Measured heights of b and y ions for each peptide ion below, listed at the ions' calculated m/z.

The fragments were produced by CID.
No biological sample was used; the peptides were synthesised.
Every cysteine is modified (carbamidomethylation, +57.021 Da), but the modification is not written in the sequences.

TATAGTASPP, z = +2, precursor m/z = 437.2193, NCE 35
173.09/9 b2
213.12/100 y2
274.14/2 b3
300.16/48 y3
345.18/4 b4
371.19/6 y4
402.20/17 b5
503.25/6 b6
529.26/3 y6
574.28/21 b7
600.30/6 y7
661.32/41 b8
701.35/7 y8
758.37/2 b9

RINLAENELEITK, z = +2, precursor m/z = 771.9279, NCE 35
248.16/14 y2
270.19/2 b2
349.20/1 b6++
361.24/15 y3
384.24/3 b3
406.22/1 b7++
470.75/13 b8++
488.25/1 y8++
490.29/9 y4
497.32/8 b4
527.29/6 b9++
568.36/14 b5
580.31/1 y10++
591.81/9 b10++
603.37/15 y5
637.34/1 y11++
648.35/1 b11++
697.40/36 b6
698.88/18 b12++
732.41/4 y6
811.44/11 b7
846.46/10 y7
940.48/61 b8
975.50/4 y8
1046.54/3 y9
1053.57/32 b9
1159.62/2 y10
1182.61/100 b10
1273.66/1 y11
1295.70/54 b11
1386.75/3 y12
1396.74/21 b12

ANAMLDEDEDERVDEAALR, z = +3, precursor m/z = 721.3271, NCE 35
257.12/6 b3
280.16/1 y5++
288.20/1 y2
337.68/1 y6++
359.24/1 y3
387.21/1 y7++
388.16/3 b4
430.28/2 y4
465.26/1 y8++
501.25/5 b5
529.78/9 y9++
559.32/2 y5
587.30/2 y10++
616.28/2 b6
651.82/4 y11++
674.35/3 y6
695.28/2 b12++
744.82/2 b13++
745.32/2 b7
773.85/14 y13++
802.33/1 b14++
831.37/73 y14++
860.35/1 b8
866.85/1 b15++
887.91/100 y15++
902.37/1 b16++
929.52/1 y8
937.89/1 b17++
953.43/59 y16++
988.95/57 y17++
989.39/57 b9
994.43/1 b18++
1045.97/1 y18++
1058.56/1 y9
1104.42/1 b10
1173.59/1 y10
1233.46/1 b11
1302.63/1 y11
1389.56/1 b12
1488.63/1 b13

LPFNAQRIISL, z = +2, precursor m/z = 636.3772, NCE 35
211.14/3 b2
219.13/18 y2
301.21/1 y5++
332.22/5 y3
358.21/13 b3
365.23/1 y6++
400.75/2 y7++
414.23/39 b7++
445.30/2 y4
457.77/13 y8++
470.77/100 b8++
472.26/7 b4
527.31/94 b9++
531.31/4 y9++
543.29/6 b5
570.83/42 b10++
579.84/70 y10++
601.40/14 y5
671.35/4 b6
729.46/17 y6
800.50/17 y7
827.45/17 b7
914.54/23 y8
940.54/41 b8
1053.62/42 b9
1061.61/19 y9
1140.65/2 b10
1158.66/4 y10

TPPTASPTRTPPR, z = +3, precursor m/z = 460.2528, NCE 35
175.12/1 y1
185.12/1 y3++
199.11/9 b2
272.17/1 y2
296.16/1 b3
364.21/1 y6++
369.22/1 y3
397.21/1 b4
412.74/1 y7++
455.24/1 b9++
456.26/1 y8++
468.25/1 b5
470.27/1 y4
491.78/4 y9++
505.77/1 b10++
542.30/6 y10++
590.83/100 y11++
602.82/1 b12++
626.37/1 y5
639.35/2 y12++
727.42/1 y6
824.47/1 y7
909.48/1 b9